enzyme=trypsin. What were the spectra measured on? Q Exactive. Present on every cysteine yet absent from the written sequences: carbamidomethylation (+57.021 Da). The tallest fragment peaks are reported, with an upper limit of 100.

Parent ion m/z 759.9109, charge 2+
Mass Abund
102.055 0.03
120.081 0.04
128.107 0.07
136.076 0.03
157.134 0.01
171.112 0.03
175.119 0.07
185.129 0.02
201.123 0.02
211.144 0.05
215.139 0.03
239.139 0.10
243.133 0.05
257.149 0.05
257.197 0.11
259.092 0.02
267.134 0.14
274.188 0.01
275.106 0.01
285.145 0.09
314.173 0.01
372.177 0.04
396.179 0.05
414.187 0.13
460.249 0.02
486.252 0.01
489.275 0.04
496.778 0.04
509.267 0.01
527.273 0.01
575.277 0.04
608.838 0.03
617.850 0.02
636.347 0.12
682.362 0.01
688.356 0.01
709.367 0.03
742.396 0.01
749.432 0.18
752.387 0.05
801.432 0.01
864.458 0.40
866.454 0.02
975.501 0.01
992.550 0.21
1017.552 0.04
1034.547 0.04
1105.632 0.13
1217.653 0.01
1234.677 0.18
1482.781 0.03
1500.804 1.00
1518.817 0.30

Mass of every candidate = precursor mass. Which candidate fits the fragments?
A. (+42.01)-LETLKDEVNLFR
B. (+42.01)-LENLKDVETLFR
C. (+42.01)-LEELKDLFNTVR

(+42.01)-LEELKDLFNTVR, choice C. For the b and y ions, the match counts are 6 for A, 5 for B and 15 for C.

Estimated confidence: 0.85
Fragment annotation: 102.055 [immonium E] | 120.081 [immonium F] | 128.107 [a1] | 175.119 [y1] | 201.123 [TV internal] | 215.139 [EL-CO internal] | 243.133 [EL internal] | 257.149 [a2] | 259.092 [EE internal] | 267.134 [b2-H2O] | 274.188 [y2] | 285.145 [b2] | 372.177 [EEL internal] | 396.179 [b3-H2O] | 414.187 [b3] | 486.252 [ELKD internal] | 489.275 [y4] | 496.778 [y8²⁺] | 509.267 [b4-H2O] | 527.273 [b4] | 608.838 [y10-H2O²⁺] | 617.850 [y10²⁺] | 636.347 [y5] | 682.362 [y11²⁺] | 749.432 [y6] | 752.387 [b6-H2O] | 864.458 [y7] | 866.454 [b7-NH3] | 992.550 [y8] | 1105.632 [y9] | 1217.653 [y10-NH3] | 1234.677 [y10] | 1518.817 [precursor]